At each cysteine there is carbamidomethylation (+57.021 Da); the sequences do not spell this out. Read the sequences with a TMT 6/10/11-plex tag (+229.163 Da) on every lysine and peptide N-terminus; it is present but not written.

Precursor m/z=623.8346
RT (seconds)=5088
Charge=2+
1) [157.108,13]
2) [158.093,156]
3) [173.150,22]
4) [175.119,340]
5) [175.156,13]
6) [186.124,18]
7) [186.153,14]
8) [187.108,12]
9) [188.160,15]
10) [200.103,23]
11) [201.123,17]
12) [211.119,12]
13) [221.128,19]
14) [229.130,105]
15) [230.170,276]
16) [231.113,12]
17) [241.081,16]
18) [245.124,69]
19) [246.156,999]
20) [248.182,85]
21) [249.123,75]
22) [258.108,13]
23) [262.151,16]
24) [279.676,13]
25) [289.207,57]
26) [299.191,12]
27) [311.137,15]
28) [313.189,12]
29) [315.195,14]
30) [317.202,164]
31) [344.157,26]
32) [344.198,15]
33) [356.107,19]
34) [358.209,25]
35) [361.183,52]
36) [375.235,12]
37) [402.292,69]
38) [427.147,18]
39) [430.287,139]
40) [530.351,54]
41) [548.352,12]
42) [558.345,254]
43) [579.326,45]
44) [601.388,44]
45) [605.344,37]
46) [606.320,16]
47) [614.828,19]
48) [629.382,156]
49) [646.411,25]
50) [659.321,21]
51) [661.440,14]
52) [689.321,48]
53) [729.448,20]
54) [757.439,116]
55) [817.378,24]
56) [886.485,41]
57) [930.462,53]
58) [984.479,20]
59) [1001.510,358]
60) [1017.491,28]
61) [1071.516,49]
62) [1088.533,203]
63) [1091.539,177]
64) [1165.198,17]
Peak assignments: y1 at 175.119, y2 at 246.156, y3 at 361.183, y6 at 689.321, y7 at 817.378, y8 at 930.462, b1 at 317.202, b2 at 430.287, b3 at 558.345, b4 at 629.382, b5 at 757.439, b6 at 886.485, b7 at 1001.510, y1-H2O at 157.108, y1-NH3 at 158.093, y2-NH3 at 229.130, y3-NH3 at 344.157, b7-NH3 at 984.479, a1 at 289.207, a2 at 402.292, a3 at 530.351, a4 at 601.388, a5 at 729.448, parent-H2O++ at 614.828, int QA at 200.103, int QE at 258.108, int LQA at 313.189, tag ion at 230.170
Ranking:
1) SLQAQEDAR, 99%
Formula: C48[13C]4H88N15[15N]O19
Calculated mass: 1245.6516 Da
Error: +2.4 ppm
Backbone bonds with an ion: 8 of 8
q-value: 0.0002
Measured neutral mass: 1245.655 Da
Residues the ladder does not order: none

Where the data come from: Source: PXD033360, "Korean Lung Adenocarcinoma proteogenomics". Organism(s): Homo sapiens. Recorded for this sample: material: lung tissue; clinical group: never-smoker lung adenocarcinoma without EGFR or ALK alteration; extract: tryptic peptides, high-pH reversed-phase fraction, global proteome; fraction: 21. The enzyme used for digestion was trypsin. Which instrument and fragmentation? Q Exactive and HCD.